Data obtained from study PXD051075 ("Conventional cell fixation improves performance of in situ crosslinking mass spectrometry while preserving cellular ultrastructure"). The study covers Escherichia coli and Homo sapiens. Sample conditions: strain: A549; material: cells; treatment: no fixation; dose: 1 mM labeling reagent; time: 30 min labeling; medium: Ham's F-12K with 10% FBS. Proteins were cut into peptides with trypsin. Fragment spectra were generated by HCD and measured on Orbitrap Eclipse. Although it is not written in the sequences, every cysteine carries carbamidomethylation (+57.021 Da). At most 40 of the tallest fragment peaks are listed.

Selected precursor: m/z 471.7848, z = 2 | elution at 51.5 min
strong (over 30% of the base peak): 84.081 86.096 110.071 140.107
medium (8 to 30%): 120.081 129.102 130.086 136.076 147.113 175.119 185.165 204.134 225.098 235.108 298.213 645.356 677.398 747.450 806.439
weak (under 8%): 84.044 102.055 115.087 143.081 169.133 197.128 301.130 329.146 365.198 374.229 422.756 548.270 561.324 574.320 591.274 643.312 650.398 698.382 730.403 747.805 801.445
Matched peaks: immonium L/I 86.096, immonium K-17 84.081, y1-18 129.102, y7 645.356, y1 147.113, y1-17 130.086, y2 204.134, b2 298.213, y6 574.320, int(AADA) 329.146
Candidates, best first:
1) LK[Propionyl]AADALGK: 90%
Modified residues: propionylation on K2
Calculated mass: 941.5546 Da
Mass error: +0.5 ppm
Share of listed intensity explained: 44%
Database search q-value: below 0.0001
Taxon: Homo sapiens